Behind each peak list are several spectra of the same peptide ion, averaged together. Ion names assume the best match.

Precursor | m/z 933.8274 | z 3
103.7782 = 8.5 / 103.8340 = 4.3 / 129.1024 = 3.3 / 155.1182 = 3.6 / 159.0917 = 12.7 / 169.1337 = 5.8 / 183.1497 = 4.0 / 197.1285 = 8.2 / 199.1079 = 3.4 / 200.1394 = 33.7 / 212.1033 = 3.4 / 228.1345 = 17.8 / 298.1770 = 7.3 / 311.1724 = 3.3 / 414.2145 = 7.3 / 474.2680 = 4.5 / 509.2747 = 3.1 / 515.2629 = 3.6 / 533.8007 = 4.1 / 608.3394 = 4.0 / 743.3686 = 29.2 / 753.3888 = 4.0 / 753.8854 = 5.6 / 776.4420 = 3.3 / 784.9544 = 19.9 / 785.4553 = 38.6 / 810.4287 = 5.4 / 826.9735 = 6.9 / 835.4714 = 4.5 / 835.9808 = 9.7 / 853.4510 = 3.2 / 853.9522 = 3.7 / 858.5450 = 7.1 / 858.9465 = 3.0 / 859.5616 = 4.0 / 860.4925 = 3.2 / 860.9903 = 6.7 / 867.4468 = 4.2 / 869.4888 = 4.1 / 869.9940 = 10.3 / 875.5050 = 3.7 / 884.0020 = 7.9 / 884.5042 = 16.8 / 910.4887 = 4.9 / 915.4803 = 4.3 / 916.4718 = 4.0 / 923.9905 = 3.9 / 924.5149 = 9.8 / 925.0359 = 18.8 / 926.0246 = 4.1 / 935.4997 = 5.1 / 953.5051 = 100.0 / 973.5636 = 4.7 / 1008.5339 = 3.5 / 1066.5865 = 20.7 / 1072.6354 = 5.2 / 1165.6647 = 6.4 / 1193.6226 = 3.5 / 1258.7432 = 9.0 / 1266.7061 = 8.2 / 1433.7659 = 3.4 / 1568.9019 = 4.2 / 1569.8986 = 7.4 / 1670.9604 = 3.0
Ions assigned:
159.0917  immonium W
200.1394  a2
228.1345  b2
414.2145  b3
474.2680  y4
515.2629  b4
533.8007  y10++
743.3686  y7
867.4468  b15++
915.4803  b16-NH3++
923.9905  b16++
935.4997  y9-H2O
953.5051  y9
1066.5865  y10
1165.6647  y11
1266.7061  y12
Peptide matches:
- NIWTNEKYDKAGITVLPIPGDELGR (confidence 0.90)
Chemical formula: C126H199N33O39 | Backbone bonds with an ion: 9 of 24

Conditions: Origin (species): Escherichia coli. The peptide ions were fragmented by HCD.